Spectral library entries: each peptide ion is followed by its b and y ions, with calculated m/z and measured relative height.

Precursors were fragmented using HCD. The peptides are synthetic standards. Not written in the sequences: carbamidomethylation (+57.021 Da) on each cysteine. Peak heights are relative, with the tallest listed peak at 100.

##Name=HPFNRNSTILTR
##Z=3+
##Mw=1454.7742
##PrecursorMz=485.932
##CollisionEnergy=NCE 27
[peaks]
659.865,100.0 [y11^2+] 611.339,18.7 [y10^2+] 235.119,5.9 [b2] 537.804,3.8 [y9^2+] 389.251,2.5 [y3] 175.119,2.3 [y1] 502.335,1.5 [y4] 590.815,1.1 [b10^2+]
534.273,1.0 [b9^2+] 276.167,0.8 [y2] 477.731,0.8 [b8^2+] 804.457,0.8 [y7] 603.382,0.7 [y5] 690.414,0.6 [y6] 326.669,0.5 [b5^2+] 641.339,0.5 [b11^2+]
427.207,0.4 [b7^2+]

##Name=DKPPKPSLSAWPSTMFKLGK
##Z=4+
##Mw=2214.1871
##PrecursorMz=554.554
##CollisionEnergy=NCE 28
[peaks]
658.029,100.0 [y18^3+] 504.781,46.7 [y9^2+] 244.129,26.0 [b2] 604.327,18.9 [b11^2+] 1008.555,17.7 [y9] 592.382,14.4 [y5] 824.470,14.1 [y7] 723.422,11.9 [y6]
911.502,9.0 [y8] 597.821,8.9 [y10^2+] 825.440,8.7 [y15^2+] 625.678,6.5 [y17^3+] 412.739,6.3 [y7^2+] 676.855,5.5 [y12^2+] 550.629,5.5 [y15^3+] 362.215,5.3 [y6^2+]
511.287,4.6 [b10^2+] 566.330,4.1 [b5] 1021.568,4.0 [b10] 403.221,3.8 [b11^3+] 746.893,3.7 [b14^2+] 317.218,3.0 [y3] 696.370,2.8 [b13^2+] 633.339,2.7 [y11^2+]
296.694,2.6 [y5^2+] 147.113,2.5 [y1] 204.134,2.5 [y2] 445.313,2.3 [y4] 464.582,2.0 [b13^3+] 456.255,1.7 [y8^2+] 435.571,1.5 [b12^3+] 733.397,1.5 [y13^2+]
341.182,1.4 [b3] 332.195,1.1 [b6^2+] 489.267,1.0 [y13^3+] 432.253,1.0 [b8^2+]

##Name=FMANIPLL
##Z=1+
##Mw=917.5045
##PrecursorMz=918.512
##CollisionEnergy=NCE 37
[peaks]
279.116,100.0 [b2] 350.153,43.5 [b3] 342.239,28.2 [y3] 245.186,22.0 [y2] 464.196,20.5 [b4] 577.280,6.7 [b5]

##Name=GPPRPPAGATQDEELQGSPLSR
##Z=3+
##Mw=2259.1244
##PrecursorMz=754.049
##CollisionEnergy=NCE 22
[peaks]
616.341,100.0 [y6] 758.873,82.7 [b15^2+] 822.902,76.9 [b16^2+] 744.400,75.2 [y7] 702.331,67.9 [b14^2+] 472.288,46.2 [y4] 894.929,31.6 [b18^2+] 857.484,29.6 [y8]
637.810,28.9 [b13^2+] 573.289,23.4 [b12^2+] 559.320,18.6 [y5] 851.413,17.1 [b17^2+] 515.775,16.2 [b11^2+] 986.527,14.6 [y9] 801.437,10.6 [b9] 372.704,10.3 [y7^2+]
1053.532,10.2 [y20^2+] 429.246,10.2 [y8^2+] 1230.596,9.9 [y11] 1115.569,8.0 [y10] 262.151,6.9 [y2] 408.235,6.9 [b4] 1030.543,6.4 [b11] 999.998,6.4 [b20^2+]
175.119,6.1 [y1] 926.955,6.0 [y18^2+] 902.484,5.8 [b10] 451.746,5.7 [b10^2+] 679.831,5.2 [y12^2+] 1403.655,5.0 [b14] 155.081,4.6 [b2] 673.378,4.0 [b7]
401.222,3.6 [b9^2+] 1516.739,3.4 [b15] 1358.655,3.4 [y12] 943.456,3.2 [b19^2+] 493.767,3.2 [y9^2+] 794.384,2.9 [y15^2+] 375.235,2.1 [y3] 558.288,2.0 [y10^2+]

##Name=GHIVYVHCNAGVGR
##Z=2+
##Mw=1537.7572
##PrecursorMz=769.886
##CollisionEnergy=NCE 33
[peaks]
195.088,100.0 [b2] 308.172,78.6 [b3] 870.400,46.5 [y8] 1132.532,41.7 [y10] 1231.600,37.9 [y11] 969.468,27.4 [y9] 407.240,26.4 [b4] 733.341,19.0 [y7]
570.303,17.7 [b5] 1344.684,12.5 [y12] 669.372,7.7 [b6] 672.846,7.6 [y12^2+] 175.119,6.9 [y1] 573.310,5.4 [y6] 232.140,5.0 [y2] 566.769,4.9 [y10^2+]
435.704,4.7 [y8^2+] 459.267,3.8 [y5] 388.230,3.8 [y4] 806.431,3.4 [b7] 485.238,3.0 [y9^2+] 616.304,2.6 [y11^2+] 741.375,2.2 [y13^2+] 331.209,1.4 [y3]
1151.542,1.2 [b10]

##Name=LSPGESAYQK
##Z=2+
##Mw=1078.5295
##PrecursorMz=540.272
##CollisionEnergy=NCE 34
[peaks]
440.214,100.0 [y8^2+] 782.368,47.1 [y7] 879.421,25.8 [y8] 596.304,15.1 [y5] 201.123,12.0 [b2] 725.346,11.1 [y6] 438.235,9.3 [y3] 147.113,8.7 [y1]
275.171,6.9 [y2] 509.272,4.8 [y4] 483.730,3.8 [y9^2+] 966.453,3.1 [y9] 484.240,1.1 [b5] 642.309,0.1 [b7]

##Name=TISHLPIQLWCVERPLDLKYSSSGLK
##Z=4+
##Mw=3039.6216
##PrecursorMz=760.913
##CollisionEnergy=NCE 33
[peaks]
741.378,100.0 [y7] 552.314,83.7 [b5] 926.485,75.5 [y16^2+] 1019.525,64.5 [y17^2+] 491.782,51.1 [y9^2+] 439.230,40.5 [b4] 147.113,40.3 [y1] 830.446,40.1 [y21^3+]
578.314,39.6 [y6] 1076.067,36.8 [y18^2+] 890.509,34.5 [b8] 846.470,33.6 [y15^2+] 1003.594,28.6 [b9] 762.451,27.6 [b7] 1245.165,25.4 [y21^2+] 435.240,23.3 [y8^2+]
1030.043,23.0 [b17^2+] 215.139,20.1 [b2] 796.936,18.1 [y14^2+] 445.758,15.6 [b8^2+] 649.367,13.8 [b6] 982.557,12.6 [y9] 868.140,11.7 [y22^3+] 617.993,10.8 [y16^3+]
869.473,10.8 [y8] 491.282,9.1 [y5] 680.019,8.8 [y17^3+] 404.250,8.4 [y4] 317.218,7.8 [y3] 260.197,6.6 [y2]

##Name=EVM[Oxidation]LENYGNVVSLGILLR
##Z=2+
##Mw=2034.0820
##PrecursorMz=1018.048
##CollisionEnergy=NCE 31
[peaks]
1140.710,100.0 [y11] 771.509,79.6 [y7] 870.577,67.4 [y8] 376.154,54.8 [b3] 571.393,54.6 [y5] 1417.816,49.8 [y13] 1303.773,39.4 [y12] 401.287,38.1 [y3]
969.646,23.1 [y9] 175.119,23.0 [y1] 1083.688,22.2 [y10] 684.477,20.3 [y6] 1546.859,18.7 [y14] 489.238,17.3 [b4] 288.203,15.6 [y2] 618.280,12.2 [b5]
895.387,10.2 [b7] 1659.943,9.2 [y15] 229.118,9.0 [b2] 514.371,8.8 [y4] 732.323,7.7 [b6] 1165.519,6.4 [b10] 1066.451,1.6 [b9] 952.408,1.1 [b8]

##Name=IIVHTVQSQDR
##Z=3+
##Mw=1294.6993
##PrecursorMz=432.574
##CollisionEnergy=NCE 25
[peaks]
535.273,100.0 [y9^2+] 591.815,89.8 [y10^2+] 485.739,64.7 [y8^2+] 833.411,52.2 [y7] 505.237,50.3 [y4] 633.295,42.6 [y5] 227.175,19.9 [b2] 732.363,18.1 [y6]
175.119,11.2 [y1] 564.350,9.8 [b5] 418.204,8.8 [y3] 663.419,7.1 [b6] 290.146,6.2 [y2] 970.470,5.9 [y8] 282.679,5.4 [b5^2+] 463.303,2.9 [b4]
396.242,2.7 [b7^2+] 253.122,2.6 [y4^2+] 317.151,2.4 [y5^2+] 791.477,2.2 [b7] 332.213,1.9 [b6^2+] 366.685,0.7 [y6^2+] 209.606,0.7 [y3^2+] 439.758,0.7 [b8^2+]
232.155,0.5 [b4^2+]

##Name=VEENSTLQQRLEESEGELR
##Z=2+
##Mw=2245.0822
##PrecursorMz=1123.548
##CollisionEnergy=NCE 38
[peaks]
288.203,100.0 [y2] 175.119,72.9 [y1] 474.267,48.6 [y4] 690.342,45.7 [y6] 819.384,40.9 [y7] 1061.511,30.4 [y9] 229.118,30.4 [b2] 944.972,27.6 [y16^2+]
1009.493,20.9 [y17^2+] 948.427,20.4 [y8] 793.910,6.9 [y13^2+] 358.161,5.8 [b3]

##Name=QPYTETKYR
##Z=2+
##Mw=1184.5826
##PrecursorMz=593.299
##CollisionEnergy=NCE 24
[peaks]
960.479,100.0 [y7] 567.325,95.8 [y4] 480.743,83.6 [y7^2+] 696.367,58.5 [y5] 797.415,52.3 [y6] 529.269,48.8 [y8^2+] 338.182,45.9 [y2] 466.277,34.8 [y3]
175.119,34.4 [y1] 399.211,33.0 [y6^2+] 389.182,12.2 [b3]

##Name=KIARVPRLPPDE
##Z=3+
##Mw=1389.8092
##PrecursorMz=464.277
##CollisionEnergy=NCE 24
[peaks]
631.864,100.0 [y11^2+] 622.385,69.2 [b11^2+] 575.322,42.2 [y10^2+] 148.060,37.5 [y1] 457.193,8.2 [y4] 467.819,7.8 [b8^2+] 516.345,5.6 [b9^2+] 360.140,4.6 [y3]
411.277,3.5 [b7^2+] 564.872,1.8 [b10^2+] 263.087,1.7 [y2] 235.166,1.4 [b4^2+] 823.431,1.4 [y7] 242.186,1.2 [b2] 284.700,1.0 [b5^2+] 570.277,0.9 [y5]

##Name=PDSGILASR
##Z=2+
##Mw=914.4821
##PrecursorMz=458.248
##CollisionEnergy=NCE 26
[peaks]
703.410,100.0 [y7] 818.437,83.6 [y8] 446.272,54.3 [y4] 213.087,47.2 [b2] 616.378,26.6 [y6] 333.188,18.4 [y3] 300.119,13.2 [b3] 559.356,12.6 [y5]
470.225,10.4 [b5] 357.140,10.2 [b4] 262.151,5.2 [y2] 175.119,3.5 [y1] 583.309,3.0 [b6] 654.346,1.0 [b7] 741.378,0.2 [b8] 352.208,0.2 [y7^2+]

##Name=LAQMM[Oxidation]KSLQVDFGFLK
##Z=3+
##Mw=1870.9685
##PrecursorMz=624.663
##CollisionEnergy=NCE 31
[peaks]
147.113,100.0 [y1] 611.355,81.6 [y5] 185.128,77.2 [b2] 726.382,74.3 [y6] 825.451,68.8 [y7] 780.402,56.3 [y13^2+] 879.950,51.9 [y15^2+] 260.197,45.8 [y2]
953.509,39.7 [y8] 844.431,38.4 [y14^2+] 464.287,33.4 [y4] 1153.625,31.8 [y10] 806.390,24.0 [b7] 313.187,23.9 [b3] 714.881,23.2 [y12^2+] 641.364,19.8 [y11^2+]
1281.720,15.7 [y11] 1066.593,14.1 [y9] 919.474,12.7 [b8] 863.439,9.7 [b15^2+] 204.136,9.4 [y3^2+] 591.263,8.3 [b5] 1047.533,7.3 [b9]